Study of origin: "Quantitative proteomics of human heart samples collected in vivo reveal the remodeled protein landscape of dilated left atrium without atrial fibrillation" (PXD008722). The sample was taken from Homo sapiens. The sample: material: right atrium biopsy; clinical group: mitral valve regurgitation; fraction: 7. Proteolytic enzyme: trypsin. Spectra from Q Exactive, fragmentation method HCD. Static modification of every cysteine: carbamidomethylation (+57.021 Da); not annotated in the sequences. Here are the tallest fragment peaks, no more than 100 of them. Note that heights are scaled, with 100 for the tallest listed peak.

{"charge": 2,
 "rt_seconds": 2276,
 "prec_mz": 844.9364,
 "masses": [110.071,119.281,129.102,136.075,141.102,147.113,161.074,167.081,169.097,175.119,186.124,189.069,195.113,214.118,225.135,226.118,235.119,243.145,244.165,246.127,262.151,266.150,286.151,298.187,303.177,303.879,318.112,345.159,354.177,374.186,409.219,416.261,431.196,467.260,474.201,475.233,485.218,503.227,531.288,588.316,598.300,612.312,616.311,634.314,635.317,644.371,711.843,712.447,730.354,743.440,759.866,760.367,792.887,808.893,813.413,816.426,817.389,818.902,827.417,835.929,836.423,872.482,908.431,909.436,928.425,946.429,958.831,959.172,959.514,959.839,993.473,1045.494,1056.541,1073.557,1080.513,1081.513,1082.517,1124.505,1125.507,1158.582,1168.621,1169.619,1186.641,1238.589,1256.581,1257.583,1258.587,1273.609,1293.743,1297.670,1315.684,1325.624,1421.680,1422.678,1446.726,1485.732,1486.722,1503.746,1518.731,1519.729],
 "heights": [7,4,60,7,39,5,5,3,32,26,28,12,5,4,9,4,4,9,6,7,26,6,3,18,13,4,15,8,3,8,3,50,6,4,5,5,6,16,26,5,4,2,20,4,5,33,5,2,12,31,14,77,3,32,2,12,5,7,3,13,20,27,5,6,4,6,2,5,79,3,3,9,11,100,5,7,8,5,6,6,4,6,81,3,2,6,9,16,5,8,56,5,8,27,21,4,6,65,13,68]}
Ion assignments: y1 +R 175.119, y2 +Q 303.177, y3 +I 416.261, y4 +D 531.288, y5 +L 644.371, y6 +V 743.440, y7 +E 872.482, y8 +S 959.514, y9 +N 1073.557, y10 +L 1186.641, y11 +E 1315.684, y12 +M 1446.726, y13 +G 1503.746, y14^2 +K 816.426, b2 +GK 186.124, b3 +G 243.145, b4 +M 374.186, b5 +E 503.227, b6 +L 616.311, b7 +N 730.354, b8 +S 817.389, b9 +E 946.429, b10 +V 1045.494, b11 +L 1158.582, b12 +D 1273.609, y2-NH3 286.151, y9-NH3 1056.541, y10-H2O 1168.621, y10-NH3 1169.619, y11-H2O 1297.670, y13-H2O 1485.732, y13-NH3 1486.722, b2-NH3 169.097, b3-H2O 225.135, b3-NH3 226.118, b5-H2O 485.218, b6-H2O 598.300, b9-H2O 928.425, b12-NH3 1256.581, a5 475.233, a6 588.316, precursor-H2O^2 835.929, precursor-NH3^2 836.423, int GM-CO 161.074, int GM 189.069, int GME 318.112, int GMEL 431.196
Leading candidate: GKGMELNSEVLDIQR (99%)
Modifications: none
Precursor mass error: +1.1 ppm
Matched intensity: 62%
Backbone bonds with an ion: 14 of 14
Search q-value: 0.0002
Taxon: Homo sapiens
Observed mass: 1687.858 Da
Stretches of unproven order: none